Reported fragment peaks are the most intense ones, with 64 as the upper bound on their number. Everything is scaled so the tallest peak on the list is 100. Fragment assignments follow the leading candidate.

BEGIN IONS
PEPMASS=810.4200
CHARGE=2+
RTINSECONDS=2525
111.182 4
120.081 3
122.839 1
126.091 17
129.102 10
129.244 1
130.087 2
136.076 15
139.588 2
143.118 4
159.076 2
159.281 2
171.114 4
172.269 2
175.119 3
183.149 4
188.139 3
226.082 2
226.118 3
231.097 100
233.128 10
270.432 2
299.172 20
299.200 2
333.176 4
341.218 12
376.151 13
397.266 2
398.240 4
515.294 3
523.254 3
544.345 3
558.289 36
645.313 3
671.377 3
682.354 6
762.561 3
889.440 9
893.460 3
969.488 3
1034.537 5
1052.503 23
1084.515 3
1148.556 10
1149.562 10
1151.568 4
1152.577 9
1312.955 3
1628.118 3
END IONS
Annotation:
129.102,y(1)-H2O
130.087,y(1)-NH3
136.076,immonium Y
333.176,y(3)
341.218,b(3)
558.289,y(5)
671.377,y(6)
889.440,y(8)
1052.503,y(9)
1151.568,y(10)
Leading candidate: [Acetyl]-GIKQVYMSLPQGEK (0.65); alternatively GIK[Acetyl]QVYMSLPQGEK (0.20)
The site of the modification is ambiguous.
Protein: Glutamine synthetase (GLUL, P15104) | Neutral mass: 1618.825 Da

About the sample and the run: Sampled organism(s): Homo sapiens. Protein digestion was performed with trypsin. Ion dissociation was performed by HCD.